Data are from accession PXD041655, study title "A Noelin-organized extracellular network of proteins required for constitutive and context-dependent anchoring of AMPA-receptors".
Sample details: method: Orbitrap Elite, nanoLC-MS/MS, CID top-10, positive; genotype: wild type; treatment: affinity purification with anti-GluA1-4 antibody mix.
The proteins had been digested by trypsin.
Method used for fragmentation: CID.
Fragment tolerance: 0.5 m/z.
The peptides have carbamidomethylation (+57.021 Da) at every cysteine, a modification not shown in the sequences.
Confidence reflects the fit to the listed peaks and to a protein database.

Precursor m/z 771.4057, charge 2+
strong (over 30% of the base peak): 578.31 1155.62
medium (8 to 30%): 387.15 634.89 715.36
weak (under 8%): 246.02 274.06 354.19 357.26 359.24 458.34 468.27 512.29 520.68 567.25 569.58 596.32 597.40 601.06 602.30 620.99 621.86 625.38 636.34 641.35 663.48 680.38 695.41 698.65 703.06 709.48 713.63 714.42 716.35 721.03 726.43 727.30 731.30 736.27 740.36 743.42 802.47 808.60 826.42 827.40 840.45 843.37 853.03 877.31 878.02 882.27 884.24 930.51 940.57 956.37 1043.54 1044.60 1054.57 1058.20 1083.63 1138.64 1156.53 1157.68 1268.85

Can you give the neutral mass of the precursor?
The expression (m/z − 1.00728) × 2 evaluates to 1540.797 Da.

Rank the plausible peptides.
#1 CLIPQQSINEAIR (high)

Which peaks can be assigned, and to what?
y5 = 602.30, y6 +I = 715.36, y7 +S = 802.47, y8 +Q = 930.51, y10 +PQ = 1155.62, y10 2+ = 578.31, y11 2+ +I = 634.89, b2 +CL = 274.06, b3 +I = 387.15, b6 +PQQ = 740.36, b7 +S = 827.40, b9 +IN = 1054.57, a2 = 246.02, y6 13C = 716.35, y10 13C = 1156.53

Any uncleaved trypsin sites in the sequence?
None were missed.